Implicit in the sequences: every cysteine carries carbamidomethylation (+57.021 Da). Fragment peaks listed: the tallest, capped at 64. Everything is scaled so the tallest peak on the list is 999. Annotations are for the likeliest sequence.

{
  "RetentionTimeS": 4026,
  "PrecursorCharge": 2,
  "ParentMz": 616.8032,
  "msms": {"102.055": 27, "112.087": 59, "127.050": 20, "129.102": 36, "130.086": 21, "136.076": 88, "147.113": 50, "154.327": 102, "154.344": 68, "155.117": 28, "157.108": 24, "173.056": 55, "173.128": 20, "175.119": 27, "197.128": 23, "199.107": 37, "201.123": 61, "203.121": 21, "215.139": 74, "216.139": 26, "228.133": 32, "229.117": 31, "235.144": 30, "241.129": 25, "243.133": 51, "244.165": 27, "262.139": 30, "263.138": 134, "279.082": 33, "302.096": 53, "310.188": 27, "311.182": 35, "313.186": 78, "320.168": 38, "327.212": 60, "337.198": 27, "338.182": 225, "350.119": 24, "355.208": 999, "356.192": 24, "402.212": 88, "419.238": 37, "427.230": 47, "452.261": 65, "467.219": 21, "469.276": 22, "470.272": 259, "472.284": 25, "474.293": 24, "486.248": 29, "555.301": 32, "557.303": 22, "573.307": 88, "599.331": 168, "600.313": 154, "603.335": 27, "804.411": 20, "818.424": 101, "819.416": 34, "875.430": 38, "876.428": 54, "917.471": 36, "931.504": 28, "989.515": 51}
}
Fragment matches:
- imm E, 102.06
- y1-H2O, 129.10
- y1-NH3, 130.09
- y1, 147.11
- b2, 173.06
- y2, 262.14
- b3, 302.10
- y4, 474.29
- y5, 603.34
- y7, 818.42
- y8, 931.50
Likeliest peptide: GDELSQELVDK
Match probability: 0.90
PTMs: none | Molecular formula: C51H85N13O22 | Mass error: -1.1 ppm | Matched intensity: 10% | Measured neutral mass: 1231.592 Da

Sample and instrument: Proteolysis: trypsin. The fragments were produced by HCD.